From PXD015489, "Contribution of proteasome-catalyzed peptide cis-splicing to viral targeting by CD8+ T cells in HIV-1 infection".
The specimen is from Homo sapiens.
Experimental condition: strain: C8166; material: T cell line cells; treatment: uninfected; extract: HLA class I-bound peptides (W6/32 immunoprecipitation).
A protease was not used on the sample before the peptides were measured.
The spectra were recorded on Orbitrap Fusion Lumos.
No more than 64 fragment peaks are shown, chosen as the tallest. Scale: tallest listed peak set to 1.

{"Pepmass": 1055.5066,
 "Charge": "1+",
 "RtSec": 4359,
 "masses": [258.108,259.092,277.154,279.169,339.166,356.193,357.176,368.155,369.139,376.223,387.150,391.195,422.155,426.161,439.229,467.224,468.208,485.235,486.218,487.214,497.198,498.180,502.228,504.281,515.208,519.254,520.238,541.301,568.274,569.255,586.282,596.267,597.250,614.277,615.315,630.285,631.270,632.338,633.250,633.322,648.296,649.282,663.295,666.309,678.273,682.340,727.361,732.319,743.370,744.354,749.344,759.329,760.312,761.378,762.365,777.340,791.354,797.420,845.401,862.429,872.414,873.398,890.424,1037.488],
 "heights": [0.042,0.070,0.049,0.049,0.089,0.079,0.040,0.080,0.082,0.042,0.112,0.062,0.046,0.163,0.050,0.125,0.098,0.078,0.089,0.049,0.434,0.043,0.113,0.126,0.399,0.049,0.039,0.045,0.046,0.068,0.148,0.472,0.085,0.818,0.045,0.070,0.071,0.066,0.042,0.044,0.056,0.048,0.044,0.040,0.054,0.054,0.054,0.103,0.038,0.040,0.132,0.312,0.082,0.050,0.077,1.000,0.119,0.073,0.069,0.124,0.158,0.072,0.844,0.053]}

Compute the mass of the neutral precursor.
Multiplying (m/z − 1.00728) by 1 gives a neutral mass of 1054.499 Da.

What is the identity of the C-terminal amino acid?
F, phenylalanine.

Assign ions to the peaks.
279.169 is y2+; 541.301 is y4+; 797.420 is y7+; 259.092 is b2+; 387.150 is b3+; 515.208 is b5+; 614.277 is b6+; 777.340 is b7+; 890.424 is b8+; 426.161 is b4-H2O+; 497.198 is b5-H2O+; 498.180 is b5-NH3+; 596.267 is b6-H2O+; 597.250 is b6-NH3+; 759.329 is b7-H2O+; 760.312 is b7-NH3+; 872.414 is b8-H2O+; 873.398 is b8-NH3+; 487.214 is a5+; 586.282 is a6+; 749.344 is a7+; 862.429 is a8+; 1037.488 is prec-H2O+; 258.108 is internal EQ; 277.154 is internal YI; 356.193 is internal QGAV; 376.223 is internal VYI; 391.195 is internal GAVY

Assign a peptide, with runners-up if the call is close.
- EEQGAVYIF, probability 99%

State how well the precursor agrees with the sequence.
The calculated value is m/z 1055.5044, and the resulting error is +2.1 ppm.

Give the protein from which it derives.
Integrin alpha-L (ITGAL, P20701), residues 546 to 554.

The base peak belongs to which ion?
The peak at m/z 777.340 is the ion b7+, which here means the first 7 residues (EEQGAVY), charge 1+.

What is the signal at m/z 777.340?
Assignment for m/z 777.340: b7+, i.e. the first 7 residues (EEQGAVY), charge 1+.